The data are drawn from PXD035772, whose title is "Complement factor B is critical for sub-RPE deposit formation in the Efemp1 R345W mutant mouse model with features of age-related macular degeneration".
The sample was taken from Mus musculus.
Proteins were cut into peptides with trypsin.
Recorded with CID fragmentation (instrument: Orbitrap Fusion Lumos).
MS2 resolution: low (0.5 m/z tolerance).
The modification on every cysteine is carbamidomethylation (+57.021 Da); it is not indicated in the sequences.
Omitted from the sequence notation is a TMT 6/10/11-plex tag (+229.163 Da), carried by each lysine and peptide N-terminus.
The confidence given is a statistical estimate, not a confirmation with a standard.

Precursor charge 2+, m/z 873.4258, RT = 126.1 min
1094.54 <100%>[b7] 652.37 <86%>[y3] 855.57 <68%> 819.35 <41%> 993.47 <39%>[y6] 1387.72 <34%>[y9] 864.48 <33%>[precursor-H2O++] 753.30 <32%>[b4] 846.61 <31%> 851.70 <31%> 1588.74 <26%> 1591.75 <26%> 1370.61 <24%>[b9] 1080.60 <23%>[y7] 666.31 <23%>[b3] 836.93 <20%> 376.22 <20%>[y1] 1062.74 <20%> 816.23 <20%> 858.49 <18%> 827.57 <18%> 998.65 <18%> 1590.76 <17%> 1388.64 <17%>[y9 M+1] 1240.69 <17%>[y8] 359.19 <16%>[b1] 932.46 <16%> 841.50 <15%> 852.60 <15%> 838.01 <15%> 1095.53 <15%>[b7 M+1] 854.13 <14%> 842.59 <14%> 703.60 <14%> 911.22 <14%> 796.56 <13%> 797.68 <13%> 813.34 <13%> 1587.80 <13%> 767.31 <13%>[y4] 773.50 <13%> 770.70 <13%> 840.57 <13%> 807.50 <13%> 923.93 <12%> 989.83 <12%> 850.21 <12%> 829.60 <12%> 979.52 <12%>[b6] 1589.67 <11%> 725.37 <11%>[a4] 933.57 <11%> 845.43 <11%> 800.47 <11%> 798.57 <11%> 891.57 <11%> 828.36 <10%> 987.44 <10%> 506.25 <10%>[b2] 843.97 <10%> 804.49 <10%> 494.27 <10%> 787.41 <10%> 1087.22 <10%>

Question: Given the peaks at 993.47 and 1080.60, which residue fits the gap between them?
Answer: The peaks are 87.13 apart, matching serine (S) with residue mass 87.03.

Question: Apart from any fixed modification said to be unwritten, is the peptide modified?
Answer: The answer is no.

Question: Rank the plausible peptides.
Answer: EFCSPEDFEK, 0.99

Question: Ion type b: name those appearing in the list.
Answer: b1, b2, b3, b4, b6, b7 and b9.

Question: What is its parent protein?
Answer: Chromobox protein homolog 6 (Cbx6, Q9DBY5), residues 386 to 395.

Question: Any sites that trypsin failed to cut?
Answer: Zero missed sites.